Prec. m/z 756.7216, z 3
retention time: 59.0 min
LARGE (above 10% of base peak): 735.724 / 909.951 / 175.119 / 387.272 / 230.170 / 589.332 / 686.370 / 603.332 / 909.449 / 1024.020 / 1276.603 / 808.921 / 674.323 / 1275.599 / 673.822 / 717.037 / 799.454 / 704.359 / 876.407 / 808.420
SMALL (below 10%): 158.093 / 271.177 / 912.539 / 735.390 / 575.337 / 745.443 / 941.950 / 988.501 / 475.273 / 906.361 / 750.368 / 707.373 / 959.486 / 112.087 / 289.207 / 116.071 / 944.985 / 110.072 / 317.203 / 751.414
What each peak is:
y1+ 175.119
y3+ 387.272
y5+ 589.332
y6+ 704.359
y8+ 876.407
b1+ 317.203
b3+ 475.273
b4+ 603.332
b5+ 750.368
y1-NH3+ 158.093
y2-NH3+ 271.177
y11-NH3+ 1275.599
b5-CH4SO+ 686.370
b6-CH4SO+ 799.454
b7-CH4SO+ 912.539
a1+ 289.207
a4+ 575.337
precursor-CH4SO+++ 735.390
imm(R-NH3) 112.087
whole tag 230.170
y11-NH3+ 13C 1276.603
Rank 1: [TMT6plex]-SGTQM[Oxidation]ILPYRGDDSDVIR [0.99]
Intensity explained: 50%; Bonds covered: 9 of 17; Residues the ladder does not order: G2-T3, I6-R10, G11-D12, S14-D15, V16-I17

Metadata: organism=Drosophila melanogaster. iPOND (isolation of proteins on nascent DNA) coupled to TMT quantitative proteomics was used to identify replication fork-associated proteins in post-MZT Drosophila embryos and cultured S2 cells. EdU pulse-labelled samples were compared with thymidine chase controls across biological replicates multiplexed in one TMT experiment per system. Proteolysis was carried out with trypsin. Fragmentation: HCD.